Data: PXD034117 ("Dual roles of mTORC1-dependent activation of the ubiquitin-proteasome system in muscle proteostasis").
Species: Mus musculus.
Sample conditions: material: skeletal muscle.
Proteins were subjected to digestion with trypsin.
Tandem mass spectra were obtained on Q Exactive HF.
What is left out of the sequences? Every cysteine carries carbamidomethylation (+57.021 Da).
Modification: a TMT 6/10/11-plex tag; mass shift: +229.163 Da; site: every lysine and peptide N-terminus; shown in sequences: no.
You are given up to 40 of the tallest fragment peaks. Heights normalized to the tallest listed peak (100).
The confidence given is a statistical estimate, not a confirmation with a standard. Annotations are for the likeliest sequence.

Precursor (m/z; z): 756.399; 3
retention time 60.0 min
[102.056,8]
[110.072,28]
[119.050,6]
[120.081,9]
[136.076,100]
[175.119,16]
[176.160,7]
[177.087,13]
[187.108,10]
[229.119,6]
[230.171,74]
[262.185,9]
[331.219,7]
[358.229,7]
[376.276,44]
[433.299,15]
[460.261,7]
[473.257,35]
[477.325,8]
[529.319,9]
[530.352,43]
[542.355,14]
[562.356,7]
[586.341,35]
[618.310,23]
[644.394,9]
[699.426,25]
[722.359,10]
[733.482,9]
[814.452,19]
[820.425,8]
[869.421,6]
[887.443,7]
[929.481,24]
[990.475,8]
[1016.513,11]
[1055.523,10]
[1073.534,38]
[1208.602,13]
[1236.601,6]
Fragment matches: 376.276 [y1], 433.299 [y2], 530.352 [y3], 644.394 [y4], 331.219 [b1], 460.261 [b2], 722.359 [b4], 618.310 [b8 2+], 869.421 [b13 2+], 990.475 [b6-NH3], 102.056 [imm E], 120.081 [imm F], 230.171 [tag ion]
Peptide candidates: {"TEFDREIDMGSLNPGK": "very high"}
Theoretical neutral mass: 2266.1669 Da
Share of listed intensity explained: 36%
Bond coverage: 8 of 15
Species: Mus musculus
Precursor neutral mass: 2266.175 Da
Order not shown by the fragments: F3-D4, R5-D8, M9-L12